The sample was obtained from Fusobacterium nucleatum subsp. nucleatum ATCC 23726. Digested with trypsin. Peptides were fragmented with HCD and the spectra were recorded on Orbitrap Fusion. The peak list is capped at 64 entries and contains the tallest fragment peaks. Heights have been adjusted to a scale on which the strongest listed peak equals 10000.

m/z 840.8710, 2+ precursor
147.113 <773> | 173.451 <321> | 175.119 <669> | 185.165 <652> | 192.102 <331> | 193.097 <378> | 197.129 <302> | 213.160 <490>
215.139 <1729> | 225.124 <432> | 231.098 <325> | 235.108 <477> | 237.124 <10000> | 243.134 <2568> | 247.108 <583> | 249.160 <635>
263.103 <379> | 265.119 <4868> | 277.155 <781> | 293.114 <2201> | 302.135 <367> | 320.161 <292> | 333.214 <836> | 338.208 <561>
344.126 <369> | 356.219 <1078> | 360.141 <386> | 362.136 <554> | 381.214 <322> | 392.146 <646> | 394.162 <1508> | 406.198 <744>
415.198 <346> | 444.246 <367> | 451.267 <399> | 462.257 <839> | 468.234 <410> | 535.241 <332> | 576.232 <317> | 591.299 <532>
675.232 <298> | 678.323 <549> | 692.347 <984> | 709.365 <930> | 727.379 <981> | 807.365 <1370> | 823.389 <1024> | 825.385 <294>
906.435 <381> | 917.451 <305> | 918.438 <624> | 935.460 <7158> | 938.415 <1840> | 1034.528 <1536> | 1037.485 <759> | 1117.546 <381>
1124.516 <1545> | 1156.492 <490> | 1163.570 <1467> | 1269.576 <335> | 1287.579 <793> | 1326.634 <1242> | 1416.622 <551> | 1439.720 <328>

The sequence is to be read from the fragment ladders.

At charge 2+, a precursor m/z of 840.8710 gives a neutral mass of 1679.727 Da.

Series: y; read from: C-terminus; start: water plus a proton (19.018):
y1 147.113: +128.095 = K
y3 333.214: +186.101 = possibly S + V
y4 462.257: +129.043 = E
y5 591.299: +129.042 = E
y6 692.347: +101.048 = T
y7 823.389: +131.042 = M
y8 938.415: +115.026 = D
y9 1037.485: +99.070 = V
y10 1124.516: +87.031 = S
y11 1287.579: +163.063 = Y
y12 1416.622: +129.043 = E
Step from the last y ion to MH+: 264.11 = possibly T + Y

b fragments, read from the N-terminus, starting with one proton (1.007):
b2 265.119: +264.112 = possibly T + Y
b3 394.162: +129.043 = E

Sequence with mass gaps: [264.112]EYSVDMTEE[186.101]K.

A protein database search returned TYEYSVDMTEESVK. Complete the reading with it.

TY weighs 264.111, for the gap of 264.112.
SV weighs 186.100, for the gap of 186.101.
Calculated mass 1679.724 Da; observed 1679.727 Da.

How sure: 99%
What each peak is: 147.113 is y1; 231.098 is internal TE; 237.124 is a2; 247.108 is b2-18; 265.119 is b2; 293.114 is internal YE; 302.135 is internal SVD; 333.214 is y3; 344.126 is internal MTE-18; 360.141 is internal TEE; 362.136 is internal MTE; 394.162 is b3; 444.246 is y4-18; 462.257 is y4; 591.299 is y5; 692.347 is y6; 823.389 is y7; 938.415 is y8; 1037.485 is y9; 1124.516 is y10; 1269.576 is y11-18; 1287.579 is y11; 1416.622 is y12
Probably co-isolated: ELLYEVPEGGRYEK, 2+, precursor 841.43. Ions: 243.134 is b2; 356.219 is b3; 709.365 is y6; 935.460 is y8; 1034.528 is y9; 1163.570 is y10; 1326.634 is y11; 1439.720 is y12